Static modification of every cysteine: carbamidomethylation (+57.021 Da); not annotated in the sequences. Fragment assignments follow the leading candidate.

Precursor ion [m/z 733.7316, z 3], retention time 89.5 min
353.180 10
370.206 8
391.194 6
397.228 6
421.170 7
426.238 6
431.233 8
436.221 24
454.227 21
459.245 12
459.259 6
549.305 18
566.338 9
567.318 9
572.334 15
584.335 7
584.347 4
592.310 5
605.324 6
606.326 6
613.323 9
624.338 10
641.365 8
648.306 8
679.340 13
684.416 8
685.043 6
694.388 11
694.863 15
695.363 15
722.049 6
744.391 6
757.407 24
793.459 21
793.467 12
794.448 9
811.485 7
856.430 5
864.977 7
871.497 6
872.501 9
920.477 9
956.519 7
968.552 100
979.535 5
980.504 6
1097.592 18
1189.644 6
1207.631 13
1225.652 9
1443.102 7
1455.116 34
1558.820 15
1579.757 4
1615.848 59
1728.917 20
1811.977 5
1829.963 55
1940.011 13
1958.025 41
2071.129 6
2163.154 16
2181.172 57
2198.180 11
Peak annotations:
* 353.180 = b3-NH3
* 370.206 = b3
* 454.227 = b4-NH3
* 459.245 = y3
* 549.305 = y8^2+
* 566.338 = b5-H2O
* 567.318 = b5-NH3
* 572.334 = y4
* 584.335 = b5
* 613.323 = y9^2+
* 624.338 = b6-NH3
* 641.365 = b6
* 694.388 = b7-H2O
* 694.863 = y10^2+
* 695.363 = b7-NH3
* 744.391 = y11^2+
* 793.459 = b8-H2O
* 794.448 = b8-NH3
* 864.977 = y14^2+
* 871.497 = y6
* 956.519 = b9-H2O
* 968.552 = y7
* 979.535 = y16^2+
* 1097.592 = y8
* 1207.631 = y9-H2O
* 1225.652 = y9
* 1558.820 = y12
* 1615.848 = y13
* 1728.917 = y14
* 1811.977 = y15-H2O
* 1829.963 = y15
* 1940.011 = y16-H2O
* 1958.025 = y16
* 2071.129 = y17
Possible peptides:
1. QLQTLGAVYQEPLWLFHR | near certain
PTMs: none | Formula: C104H155N27O26 | Theoretical neutral mass: 2198.1637 Da | Matched intensity: 64% | Bonds covered: 14 of 17 | Stretches of unproven order: L13-W14, F16-R18

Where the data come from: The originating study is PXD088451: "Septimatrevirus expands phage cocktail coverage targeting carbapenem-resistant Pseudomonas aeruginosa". The digest was prepared with trypsin. MS instrument: timsTOF HT.